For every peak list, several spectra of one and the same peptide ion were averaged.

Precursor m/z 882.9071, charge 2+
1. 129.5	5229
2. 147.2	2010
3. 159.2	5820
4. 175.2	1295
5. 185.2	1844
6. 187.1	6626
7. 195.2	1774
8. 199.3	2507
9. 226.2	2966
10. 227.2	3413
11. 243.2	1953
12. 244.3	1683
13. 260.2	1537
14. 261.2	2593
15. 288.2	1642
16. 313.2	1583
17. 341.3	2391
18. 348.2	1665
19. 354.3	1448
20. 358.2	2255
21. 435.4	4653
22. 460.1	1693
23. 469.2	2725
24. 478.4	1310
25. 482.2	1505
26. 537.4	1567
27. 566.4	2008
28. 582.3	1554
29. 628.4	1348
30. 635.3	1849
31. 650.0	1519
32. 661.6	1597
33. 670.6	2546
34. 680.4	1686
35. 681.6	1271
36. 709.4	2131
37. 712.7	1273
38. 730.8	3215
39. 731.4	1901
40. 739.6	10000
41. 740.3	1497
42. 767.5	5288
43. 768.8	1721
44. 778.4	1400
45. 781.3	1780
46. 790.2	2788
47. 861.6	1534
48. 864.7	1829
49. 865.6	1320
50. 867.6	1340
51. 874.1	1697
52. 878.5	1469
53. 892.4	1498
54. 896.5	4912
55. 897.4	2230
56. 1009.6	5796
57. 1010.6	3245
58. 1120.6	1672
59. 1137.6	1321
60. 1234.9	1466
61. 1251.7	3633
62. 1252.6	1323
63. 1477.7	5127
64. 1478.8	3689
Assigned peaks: {"147.2": "y1", "159.2": "a2", "187.1": "b2", "243.2": "y2-H2O", "260.2": "a3", "261.2": "y2", "288.2": "b3", "348.2": "y3", "435.4": "y4", "566.4": "y5", "628.4": "b6", "680.4": "y6", "739.6": "y13++", "767.5": "y7", "790.2": "y14++", "874.1": "parent-H2O++", "878.5": "y8-H2O", "896.5": "y8", "897.4": "y8 M+1", "1009.6": "y9", "1010.6": "y9 M+1", "1120.6": "y10-NH3", "1137.6": "y10", "1251.7": "y11", "1252.6": "y11 M+1", "1477.7": "y13", "1478.8": "y13 M+1"}
Assignment: SVTPENQLESNMSSNK
Match probability: 99%
Lower-ranked matches: none in contention
Modified residues: none | Chemical formula: C70H117N21O30S | Calculated monoisotopic mass: 1763.7996 Da | Backbone bonds with an ion: 13 of 15

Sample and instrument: The sample analysed here came from Zea mays. Precursors were fragmented using HCD. Low-resolution MS/MS; allow 0.5 m/z on fragment masses.